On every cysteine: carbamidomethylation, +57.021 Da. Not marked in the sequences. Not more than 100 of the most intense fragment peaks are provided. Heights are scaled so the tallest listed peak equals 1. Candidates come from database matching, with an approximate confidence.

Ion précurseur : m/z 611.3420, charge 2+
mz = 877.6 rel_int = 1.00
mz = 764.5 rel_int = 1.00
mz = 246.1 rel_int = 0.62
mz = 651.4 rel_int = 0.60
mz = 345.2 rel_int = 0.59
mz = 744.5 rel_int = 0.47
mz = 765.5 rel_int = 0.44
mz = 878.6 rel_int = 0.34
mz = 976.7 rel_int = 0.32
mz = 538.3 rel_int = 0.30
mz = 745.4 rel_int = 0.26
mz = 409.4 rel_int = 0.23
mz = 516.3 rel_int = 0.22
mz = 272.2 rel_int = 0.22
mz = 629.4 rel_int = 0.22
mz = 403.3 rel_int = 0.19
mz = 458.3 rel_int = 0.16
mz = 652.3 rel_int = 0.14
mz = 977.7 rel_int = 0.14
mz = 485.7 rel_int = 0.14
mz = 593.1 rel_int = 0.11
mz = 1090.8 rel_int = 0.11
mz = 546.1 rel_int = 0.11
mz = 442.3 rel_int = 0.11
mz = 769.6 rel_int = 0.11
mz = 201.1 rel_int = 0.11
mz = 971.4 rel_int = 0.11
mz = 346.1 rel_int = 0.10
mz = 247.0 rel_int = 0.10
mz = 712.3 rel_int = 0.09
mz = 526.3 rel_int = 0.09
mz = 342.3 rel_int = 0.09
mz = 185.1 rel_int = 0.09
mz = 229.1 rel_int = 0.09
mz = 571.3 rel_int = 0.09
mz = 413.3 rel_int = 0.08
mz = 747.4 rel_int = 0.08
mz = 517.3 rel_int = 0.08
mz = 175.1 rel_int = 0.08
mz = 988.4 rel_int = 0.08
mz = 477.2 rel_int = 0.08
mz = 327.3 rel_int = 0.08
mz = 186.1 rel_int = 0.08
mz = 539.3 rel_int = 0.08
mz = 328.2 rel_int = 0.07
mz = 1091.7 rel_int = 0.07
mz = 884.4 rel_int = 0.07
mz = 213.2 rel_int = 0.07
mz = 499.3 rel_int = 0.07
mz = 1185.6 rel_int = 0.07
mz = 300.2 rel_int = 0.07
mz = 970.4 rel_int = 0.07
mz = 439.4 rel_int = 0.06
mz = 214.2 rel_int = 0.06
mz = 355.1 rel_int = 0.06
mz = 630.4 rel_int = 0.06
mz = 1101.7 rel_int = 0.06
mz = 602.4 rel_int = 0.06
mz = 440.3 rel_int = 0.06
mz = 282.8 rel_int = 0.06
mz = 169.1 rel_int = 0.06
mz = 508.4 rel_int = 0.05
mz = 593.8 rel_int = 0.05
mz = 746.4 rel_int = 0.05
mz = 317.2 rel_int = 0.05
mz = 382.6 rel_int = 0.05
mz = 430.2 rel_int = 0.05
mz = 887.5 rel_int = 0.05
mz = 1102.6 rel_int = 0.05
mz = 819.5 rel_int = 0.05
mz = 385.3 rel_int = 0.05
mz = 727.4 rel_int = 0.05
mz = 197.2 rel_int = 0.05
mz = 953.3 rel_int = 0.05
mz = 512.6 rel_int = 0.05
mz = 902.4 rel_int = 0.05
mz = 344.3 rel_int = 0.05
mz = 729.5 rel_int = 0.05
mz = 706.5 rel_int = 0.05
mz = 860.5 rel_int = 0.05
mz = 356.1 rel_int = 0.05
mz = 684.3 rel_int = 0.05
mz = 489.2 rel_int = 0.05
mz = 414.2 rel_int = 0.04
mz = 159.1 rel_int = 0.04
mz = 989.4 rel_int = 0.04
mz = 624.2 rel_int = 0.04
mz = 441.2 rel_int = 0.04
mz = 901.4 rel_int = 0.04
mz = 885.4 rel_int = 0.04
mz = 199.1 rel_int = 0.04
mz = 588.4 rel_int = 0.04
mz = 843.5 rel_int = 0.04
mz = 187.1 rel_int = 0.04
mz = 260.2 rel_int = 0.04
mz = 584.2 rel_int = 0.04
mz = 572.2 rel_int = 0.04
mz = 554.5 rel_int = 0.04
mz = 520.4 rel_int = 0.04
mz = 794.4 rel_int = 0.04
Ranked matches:
1. MNVILLEHPR: almost certain
Modified residues: none | Monoisotopic mass: 1220.6700 Da | Bond coverage: 9 of 9 | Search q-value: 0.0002 | Neutral mass: 1220.669 Da | Stretches of unproven order: none
Peak labels: y1 (175.1) | b2-17 (229.1) | b2 (246.1) | y2 (272.2) | a3 (317.2) | b3-18 (327.3) | b3 (345.2) | y3 (409.4) | b4 (458.3) | y4-18 (520.4) | y4 (538.3) | y4 iso1 (539.3) | y9^2 (546.1) | b5 (571.3) | b5 iso1 (572.2) | y5 (651.4) | y5 iso1 (652.3) | y6-17 (747.4) | y6 (764.5) | y6 iso1 (765.5) | y7-17 (860.5) | y7 (877.6) | y7 iso1 (878.6) | y8 (976.7) | y8 iso1 (977.7) | y9 (1090.8) | y9 iso1 (1091.7)

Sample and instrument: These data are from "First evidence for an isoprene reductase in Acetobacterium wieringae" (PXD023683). Recorded for this sample: organism: enrichment culture (Acetobacterium wieringae and Comamonas sp.); material: cells; medium: H2/bicarbonate minimal medium; treatment: isoprene; time: 10 days. Proteins were digested with trypsin. Measured on Orbitrap Fusion Lumos (HCD). The fragment scans are low resolution (about ±0.5 m/z).